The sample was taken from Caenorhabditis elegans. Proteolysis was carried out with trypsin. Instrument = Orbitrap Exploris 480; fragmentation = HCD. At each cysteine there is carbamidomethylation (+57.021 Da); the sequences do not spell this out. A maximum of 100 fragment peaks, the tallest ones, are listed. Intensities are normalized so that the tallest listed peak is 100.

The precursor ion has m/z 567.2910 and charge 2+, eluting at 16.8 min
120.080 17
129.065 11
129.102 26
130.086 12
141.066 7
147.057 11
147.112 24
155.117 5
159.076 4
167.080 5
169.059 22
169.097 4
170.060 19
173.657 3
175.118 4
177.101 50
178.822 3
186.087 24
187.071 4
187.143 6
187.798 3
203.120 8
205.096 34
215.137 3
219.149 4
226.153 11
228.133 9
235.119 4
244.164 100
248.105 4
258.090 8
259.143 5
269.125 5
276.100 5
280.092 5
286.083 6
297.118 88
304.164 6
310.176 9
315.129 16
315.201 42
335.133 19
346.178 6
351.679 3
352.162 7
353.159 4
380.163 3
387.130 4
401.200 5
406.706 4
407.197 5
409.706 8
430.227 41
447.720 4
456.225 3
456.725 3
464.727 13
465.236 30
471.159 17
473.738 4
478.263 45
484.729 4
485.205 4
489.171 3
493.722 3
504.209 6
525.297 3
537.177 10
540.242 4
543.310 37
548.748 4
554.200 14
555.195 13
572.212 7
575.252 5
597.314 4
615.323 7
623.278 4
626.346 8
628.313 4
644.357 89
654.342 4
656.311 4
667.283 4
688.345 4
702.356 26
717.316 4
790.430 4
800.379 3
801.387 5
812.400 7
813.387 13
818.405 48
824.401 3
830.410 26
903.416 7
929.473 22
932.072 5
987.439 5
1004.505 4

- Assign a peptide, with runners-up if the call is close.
  GFVQSHPAYK, firm, 99%

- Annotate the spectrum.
  m/z 177.101: a(2)
m/z 478.263: y(4)
m/z 205.096: b(2)
m/z 702.356: y(6)
m/z 129.102: y(1)-H2O
m/z 830.410: y(7)
m/z 147.112: y(1)
m/z 929.473: y(8)
m/z 120.080: imm(F)
m/z 813.387: y(7)-NH3
m/z 130.086: y(1)-NH3
m/z 310.176: y(2)
m/z 615.323: y(5)
m/z 812.400: y(7)-H2O
m/z 304.164: b(3)
m/z 407.197: y(7)-NH3++
m/z 628.313: a(6)
m/z 406.706: y(7)-H2O++
m/z 656.311: b(6)
m/z 824.401: b(8)
m/z 456.725: y(8)-NH3++
m/z 351.679: y(6)++

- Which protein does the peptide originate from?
  Glutamate--cysteine ligase (gcs-1, Q20117), residues 583 to 592.